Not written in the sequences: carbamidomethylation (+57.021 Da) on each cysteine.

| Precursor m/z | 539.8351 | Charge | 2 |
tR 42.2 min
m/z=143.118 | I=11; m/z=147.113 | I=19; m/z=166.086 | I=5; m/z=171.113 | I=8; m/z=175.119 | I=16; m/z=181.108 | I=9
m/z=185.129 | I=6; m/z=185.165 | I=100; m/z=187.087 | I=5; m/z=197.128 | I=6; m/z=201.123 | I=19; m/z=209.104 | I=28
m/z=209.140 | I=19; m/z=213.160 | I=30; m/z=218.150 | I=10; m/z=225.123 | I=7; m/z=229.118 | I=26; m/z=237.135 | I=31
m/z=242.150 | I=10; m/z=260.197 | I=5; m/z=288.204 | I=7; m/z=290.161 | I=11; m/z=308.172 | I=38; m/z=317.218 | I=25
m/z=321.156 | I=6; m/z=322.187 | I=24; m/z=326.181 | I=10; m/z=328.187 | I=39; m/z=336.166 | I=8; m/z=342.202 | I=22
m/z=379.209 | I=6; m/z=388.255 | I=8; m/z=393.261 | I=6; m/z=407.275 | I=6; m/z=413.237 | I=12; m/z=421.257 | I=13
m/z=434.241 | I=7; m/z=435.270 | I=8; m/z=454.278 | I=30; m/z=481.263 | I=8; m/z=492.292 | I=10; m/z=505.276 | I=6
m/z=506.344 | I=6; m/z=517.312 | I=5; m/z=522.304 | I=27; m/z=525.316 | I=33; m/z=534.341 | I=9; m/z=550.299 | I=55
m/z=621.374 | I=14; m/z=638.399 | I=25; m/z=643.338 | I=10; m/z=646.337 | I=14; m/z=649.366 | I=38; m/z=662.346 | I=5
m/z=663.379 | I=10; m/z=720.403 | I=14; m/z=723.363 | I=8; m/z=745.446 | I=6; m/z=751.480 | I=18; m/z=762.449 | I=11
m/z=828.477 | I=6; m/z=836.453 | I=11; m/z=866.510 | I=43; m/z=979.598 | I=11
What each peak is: internal VA-CO (143.12); y(1) (147.11); internal VA (171.11); internal AH-CO (181.11); internal LA (185.13); a(2) (185.17); y(2)-NH3 (201.12); internal AH (209.10); internal HV-CO (209.14); b(2) (213.16); y(2) (218.15); internal LD (229.12); internal HV (237.14); internal AHV (308.17); y(3) (317.22); internal LAH (322.19); b(3) (328.19); internal LDL (342.20); internal AHVA (379.21); internal DLLA (413.24); internal LAHV (421.26); internal LLAH (435.27); y(4) (454.28); y(5) (525.32); y(6)-NH3 (621.37); y(6) (638.40); y(7) (751.48); b(7) (762.45); y(8) (866.51); y(9) (979.60)
Likeliest peptide: VLDLLAHVAK
Probability correct: 0.99
Modified residues: none | Chemical formula: C50H87N13O13 | Theoretical neutral mass: 1077.6546 Da | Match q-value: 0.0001 | Organism: Madurella mycetomatis | Observed mass: 1077.656 Da

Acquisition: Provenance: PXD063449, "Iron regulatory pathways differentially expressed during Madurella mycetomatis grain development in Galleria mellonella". The sample under study is from Madurella mycetomatis. Sample conditions: strain: MM55; material: mycelia; treatment: iron limitation; time: 7 days; medium: iron-deplete yeast nitrogen base with glucose and glutamine, pH 6.5; extract: SDS lysate, FASP tryptic digest. Peptides were generated by digestion with trypsin. Note that the data were acquired on Q Exactive with HCD fragmentation.